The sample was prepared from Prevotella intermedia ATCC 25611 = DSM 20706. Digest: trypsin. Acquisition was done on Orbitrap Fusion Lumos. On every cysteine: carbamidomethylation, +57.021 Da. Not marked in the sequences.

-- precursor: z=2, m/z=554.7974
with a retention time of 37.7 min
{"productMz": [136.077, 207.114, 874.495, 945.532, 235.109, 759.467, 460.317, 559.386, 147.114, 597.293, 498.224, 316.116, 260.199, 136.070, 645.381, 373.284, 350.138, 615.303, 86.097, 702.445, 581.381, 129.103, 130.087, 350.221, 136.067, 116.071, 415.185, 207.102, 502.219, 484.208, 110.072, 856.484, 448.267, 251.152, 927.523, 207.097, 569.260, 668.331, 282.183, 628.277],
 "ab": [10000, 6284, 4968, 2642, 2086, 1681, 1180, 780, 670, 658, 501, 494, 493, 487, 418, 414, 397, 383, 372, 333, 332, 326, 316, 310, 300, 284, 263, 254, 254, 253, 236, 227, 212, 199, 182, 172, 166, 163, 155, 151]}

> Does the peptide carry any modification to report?
Yes, namely methylation on E5.

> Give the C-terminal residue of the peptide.
Lysine, written K.

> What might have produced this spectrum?
  YADGE[+14.0157]VSLIK (prob. 0.90)

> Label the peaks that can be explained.
Imm-Y: 136.08
a2: 207.11
y8: 874.50
y9: 945.53
b2: 235.11
y7: 759.47
y4: 460.32
y5: 559.39
y1: 147.11
int. DGE[+14.0157]: 316.12
y2: 260.20
y3: 373.28
b3: 350.14
Imm-L/I: 86.10
y6: 702.45
y1-18: 129.10
y1-17: 130.09
int. DGE[+14.0157]V: 415.19
y8-18: 856.48
y9-18: 927.52

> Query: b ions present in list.
b2 and b3.